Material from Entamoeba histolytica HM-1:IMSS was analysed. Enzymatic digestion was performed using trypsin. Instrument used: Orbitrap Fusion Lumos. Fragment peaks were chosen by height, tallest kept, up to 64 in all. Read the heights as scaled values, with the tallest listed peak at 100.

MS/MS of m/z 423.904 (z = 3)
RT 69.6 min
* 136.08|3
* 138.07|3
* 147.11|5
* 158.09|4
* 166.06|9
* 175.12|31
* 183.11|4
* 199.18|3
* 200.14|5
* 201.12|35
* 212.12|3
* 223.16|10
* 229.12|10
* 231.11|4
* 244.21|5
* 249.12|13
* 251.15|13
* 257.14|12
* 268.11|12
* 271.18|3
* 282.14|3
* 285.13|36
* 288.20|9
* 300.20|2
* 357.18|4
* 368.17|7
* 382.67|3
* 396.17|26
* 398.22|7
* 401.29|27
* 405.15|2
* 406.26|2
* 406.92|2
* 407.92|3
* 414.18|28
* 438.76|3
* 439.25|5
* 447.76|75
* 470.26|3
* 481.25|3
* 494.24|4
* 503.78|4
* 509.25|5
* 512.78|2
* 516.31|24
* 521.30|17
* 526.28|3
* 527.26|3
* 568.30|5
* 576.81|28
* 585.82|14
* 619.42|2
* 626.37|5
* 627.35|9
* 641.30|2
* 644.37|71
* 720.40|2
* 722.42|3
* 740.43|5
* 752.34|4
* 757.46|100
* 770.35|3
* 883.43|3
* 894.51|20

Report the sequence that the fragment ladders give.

A neutral mass of 1268.690 Da follows from the precursor at m/z 423.904 with charge 3+.

y-ion ladder, read starting at the C-terminus, from H2O plus a proton (19.018):
y1 175.12: +156.10 = R
y2 288.20: +113.08 = L/I
y3 401.29: +113.09 = L/I
y4 516.31: +115.02 = D
y5 644.37: +128.06 = Q
y6 757.46: +113.09 = L/I
y7 894.51: +137.05 = H
Subtract the last y ion from the whole peptide (MH+): 375.19 = unidentified residues

Result: (375.19 Da)HLQDLLR, incomplete where a mass is shown. L is written for L/I.

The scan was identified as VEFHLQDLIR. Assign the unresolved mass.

375.19 Da is VEF, whose residues add up to 375.179.
The whole peptide comes to 1268.688 Da, against 1268.690 measured.

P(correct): 99%
Annotation: 158.09 y1-NH3; 175.12 y1; 201.12 a2; 223.16 internal HL-CO; 229.12 b2; 251.15 internal HL; 257.14 internal FH-CO; 271.18 y2-NH3; 285.13 internal FH; 288.20 y2; 357.18 internal LQD; 396.17 internal EFH-H2O; 398.22 internal FHL; 401.29 y3; 414.18 internal EFH; 438.76 y7-H2O^2; 439.25 y7-NH3^2; 447.76 y7^2; 470.26 internal LQDL; 494.24 internal HLQD; 512.78 y8-NH3^2; 516.31 y4; 521.30 y8^2; 526.28 internal FHLQ; 527.26 internal EFHL; 576.81 y9-H2O^2; 585.82 y9^2; 626.37 y5-H2O; 627.35 y5-NH3; 644.37 y5; 740.43 y6-NH3; 757.46 y6; 894.51 y7